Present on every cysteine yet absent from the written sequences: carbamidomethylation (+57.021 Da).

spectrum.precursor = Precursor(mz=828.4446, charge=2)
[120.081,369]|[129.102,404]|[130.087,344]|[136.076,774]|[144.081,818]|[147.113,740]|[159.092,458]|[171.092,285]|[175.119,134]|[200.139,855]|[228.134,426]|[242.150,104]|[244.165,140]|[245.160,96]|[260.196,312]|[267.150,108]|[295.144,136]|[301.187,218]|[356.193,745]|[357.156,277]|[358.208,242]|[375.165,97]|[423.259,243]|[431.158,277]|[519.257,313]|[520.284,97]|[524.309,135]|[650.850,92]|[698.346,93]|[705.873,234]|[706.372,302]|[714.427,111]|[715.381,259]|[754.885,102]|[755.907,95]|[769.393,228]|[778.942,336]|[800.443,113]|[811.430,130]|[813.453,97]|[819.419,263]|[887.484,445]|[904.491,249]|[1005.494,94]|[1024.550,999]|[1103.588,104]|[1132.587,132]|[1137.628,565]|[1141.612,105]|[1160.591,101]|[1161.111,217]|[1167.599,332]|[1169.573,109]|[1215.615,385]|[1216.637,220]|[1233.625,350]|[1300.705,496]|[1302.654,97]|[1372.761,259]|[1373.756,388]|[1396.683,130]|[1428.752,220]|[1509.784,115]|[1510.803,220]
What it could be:
1. NLQYLHSYLTYIK [secure, 99%]
PTMs: none
Molecular formula: C79H118N18O21
Mass error: +1.7 ppm
Matched intensity: 57%
Protein: Signal recognition particle subunit SRP68 (SRP68, Q9UHB9)
Taxon: Homo sapiens
Observed mass: 1654.875 Da
Identified fragments:
ion	m/z
y1	147.113
y2	260.196
y3	423.259
y4	524.309
y6	800.443
y7	887.484
y8	1024.550
y9	1137.628
y10	1300.705
y10^2	650.850
y11	1428.752
b2	228.134
b3	356.193
b4	519.257
b6	769.393
b9	1132.587
b10	1233.625
b11	1396.683
b12	1509.784
y1-H2O	129.102
y1-NH3	130.087
y11-H2O^2	705.873
y11-NH3^2	706.372
b10-H2O	1215.615
a2	200.139
int. LQ	242.150
imm(Y)	136.076

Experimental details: Sample organism: Homo sapiens. Conditions of this sample: run type: fraction series; strain: Hep3B; material: cells; health: hepatocellular carcinoma; method: Q Exactive, data-dependent LC-MS/MS; fraction: fraction 18. Ions fragmented via HCD.